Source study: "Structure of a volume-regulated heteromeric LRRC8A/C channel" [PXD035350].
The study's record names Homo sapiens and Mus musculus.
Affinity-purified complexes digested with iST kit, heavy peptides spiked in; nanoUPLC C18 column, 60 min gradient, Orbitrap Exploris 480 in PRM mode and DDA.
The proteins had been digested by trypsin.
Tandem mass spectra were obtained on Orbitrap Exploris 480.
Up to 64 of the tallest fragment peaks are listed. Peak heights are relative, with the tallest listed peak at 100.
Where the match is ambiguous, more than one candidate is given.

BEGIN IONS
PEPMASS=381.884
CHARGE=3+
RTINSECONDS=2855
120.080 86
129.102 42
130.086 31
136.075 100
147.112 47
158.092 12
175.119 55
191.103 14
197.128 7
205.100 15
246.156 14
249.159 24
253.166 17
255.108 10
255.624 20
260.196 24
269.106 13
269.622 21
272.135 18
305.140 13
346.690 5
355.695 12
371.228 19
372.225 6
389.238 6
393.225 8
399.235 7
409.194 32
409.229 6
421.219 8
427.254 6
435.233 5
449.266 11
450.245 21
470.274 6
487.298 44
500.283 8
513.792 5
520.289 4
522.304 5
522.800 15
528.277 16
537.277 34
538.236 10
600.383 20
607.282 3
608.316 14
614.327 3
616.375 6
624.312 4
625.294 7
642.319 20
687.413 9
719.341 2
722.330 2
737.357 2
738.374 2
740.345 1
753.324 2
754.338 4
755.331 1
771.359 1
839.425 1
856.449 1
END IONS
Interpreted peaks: y1 = 147.112 | y2 = 260.196 | y3 = 389.238 | b3 = 399.235 | b4 = 528.277 | b5 = 642.319 | y1-H2O = 129.102 | y1-NH3 = 130.086 | y3-H2O = 371.228 | b2-NH3 = 253.166 | b5-H2O = 624.312 | b5-NH3 = 625.294 | b6-NH3 = 738.374 | a4 = 500.283 | a5 = 614.327
First choice: LREENLELK 0.99
Mods: none | Formula: C49H86N14O17 | Backbone bonds with an ion: 6 of 8 | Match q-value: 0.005 | Taxon: Homo sapiens | Observed mass: 1142.630 Da | Order not fixed by the main ion series: L1-E3
Probably mixed in: DRHEASGFAR, charge 3, m/z 382.52; its peaks: y1 = 175.119 | y2 = 246.156 | b2 = 272.135 | y3 = 393.225 | b3 = 409.194 | y4 = 450.245 | y5 = 537.277 | b4 = 538.236 | y6 = 608.316 | y7 = 737.357 | b7 = 753.324